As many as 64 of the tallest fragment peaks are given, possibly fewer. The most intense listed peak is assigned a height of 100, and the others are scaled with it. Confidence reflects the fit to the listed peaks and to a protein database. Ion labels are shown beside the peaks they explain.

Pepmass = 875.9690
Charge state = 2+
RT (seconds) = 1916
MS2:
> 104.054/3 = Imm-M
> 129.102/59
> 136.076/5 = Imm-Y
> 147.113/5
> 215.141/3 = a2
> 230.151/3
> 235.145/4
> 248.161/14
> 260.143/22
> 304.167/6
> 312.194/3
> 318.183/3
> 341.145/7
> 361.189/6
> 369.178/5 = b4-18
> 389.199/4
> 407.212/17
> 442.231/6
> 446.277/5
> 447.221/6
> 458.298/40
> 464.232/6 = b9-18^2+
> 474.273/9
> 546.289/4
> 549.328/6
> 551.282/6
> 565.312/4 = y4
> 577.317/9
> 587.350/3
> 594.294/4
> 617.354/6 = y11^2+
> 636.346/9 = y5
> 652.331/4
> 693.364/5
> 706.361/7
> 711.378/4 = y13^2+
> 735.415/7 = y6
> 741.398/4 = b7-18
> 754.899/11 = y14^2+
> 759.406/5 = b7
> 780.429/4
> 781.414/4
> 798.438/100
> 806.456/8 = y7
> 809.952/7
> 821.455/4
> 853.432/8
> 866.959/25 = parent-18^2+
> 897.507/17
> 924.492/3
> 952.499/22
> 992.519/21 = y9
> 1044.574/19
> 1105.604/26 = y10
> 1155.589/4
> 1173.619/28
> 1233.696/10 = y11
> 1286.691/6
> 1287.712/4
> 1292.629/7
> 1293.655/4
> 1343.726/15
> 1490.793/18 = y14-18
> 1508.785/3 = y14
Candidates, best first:
#1 ELSGMKLDAAVAYLNR: 99%
Modifications: none
Calculated mass: 1749.9084 Da
Precursor error: +8.6 ppm
Matched intensity: 26%
Source protein: Large ribosomal subunit protein uL22 (rpl22, P62649)
Organism: Methanococcus maripaludis
Observed mass: 1749.923 Da
Probable second peptide in the scan: MKFGIEFVPNEPITK/2 at m/z 875.47, with y1 147.113, y2 248.161, b2 260.143, b3 407.212, y4 458.298, b5 577.317, b6 706.361, y7 798.438, b7 853.432, y8 897.507, b8 952.499, y9 1044.574, y10 1173.619, b11 1292.629, y12 1343.726

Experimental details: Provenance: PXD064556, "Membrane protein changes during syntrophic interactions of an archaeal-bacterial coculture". Organisms in this study: Nitratidesulfovibrio vulgaris str. Hildenborough and Methanococcus maripaludis S2. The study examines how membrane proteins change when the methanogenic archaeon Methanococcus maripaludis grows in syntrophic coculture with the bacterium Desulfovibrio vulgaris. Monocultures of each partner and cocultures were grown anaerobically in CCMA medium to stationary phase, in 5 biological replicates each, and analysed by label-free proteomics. Sample details: treatment: monoculture; material: whole cells; medium: CCMA medium, anaerobic, 37 °C; time: stationary phase. Digested with trypsin. These are HCD spectra acquired on Orbitrap Exploris 480.